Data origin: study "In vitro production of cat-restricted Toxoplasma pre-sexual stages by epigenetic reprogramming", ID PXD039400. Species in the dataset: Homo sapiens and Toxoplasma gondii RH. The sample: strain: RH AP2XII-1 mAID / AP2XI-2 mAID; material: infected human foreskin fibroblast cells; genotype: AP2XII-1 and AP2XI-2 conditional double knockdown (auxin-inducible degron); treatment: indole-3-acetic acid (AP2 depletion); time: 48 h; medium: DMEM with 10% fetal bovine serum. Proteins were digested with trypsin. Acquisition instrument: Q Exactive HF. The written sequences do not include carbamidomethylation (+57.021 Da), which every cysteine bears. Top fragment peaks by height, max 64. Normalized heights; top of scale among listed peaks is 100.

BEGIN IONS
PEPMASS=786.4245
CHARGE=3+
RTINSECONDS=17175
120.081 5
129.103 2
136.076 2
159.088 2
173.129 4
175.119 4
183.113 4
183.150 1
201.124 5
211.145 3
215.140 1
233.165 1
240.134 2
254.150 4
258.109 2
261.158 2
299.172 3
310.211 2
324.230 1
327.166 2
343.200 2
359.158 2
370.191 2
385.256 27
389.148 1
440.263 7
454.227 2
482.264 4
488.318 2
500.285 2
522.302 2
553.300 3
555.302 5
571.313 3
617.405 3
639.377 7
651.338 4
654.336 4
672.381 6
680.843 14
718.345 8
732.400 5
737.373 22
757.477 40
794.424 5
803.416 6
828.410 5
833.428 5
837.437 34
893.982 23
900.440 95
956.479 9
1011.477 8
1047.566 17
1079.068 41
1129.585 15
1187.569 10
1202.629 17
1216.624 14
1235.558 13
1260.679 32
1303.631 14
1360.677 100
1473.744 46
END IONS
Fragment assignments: 175.119: y1, 385.256: y3, 500.285: y4, 900.440: y8, 1129.585: y10, 1216.624: y11, 1303.631: y12, 1360.677: y13, 680.843: y13++, 1473.744: y14, 737.373: y14++, 837.437: y16++, 893.982: y17++, 1079.068: y21++, 201.124: b2, 343.200: b4, 571.313: b6, 482.264: y4-H2O, 183.113: b2-H2O, 254.150: b3-H2O, 553.300: b6-H2O, 173.129: a2, 183.150: internal PL-CO, 211.145: internal PL, 258.109: internal AAD, 359.158: internal TAAD
Call: VTAADLLSLLGSSTKPSSEDPLR (confidence 0.99)
PTMs: none; Elemental formula: C101H173N27O37; Theoretical neutral mass: 2356.2486 Da; Precursor mass error: +1.3 ppm; Intensity explained: 66%; Bond coverage: 13 of 22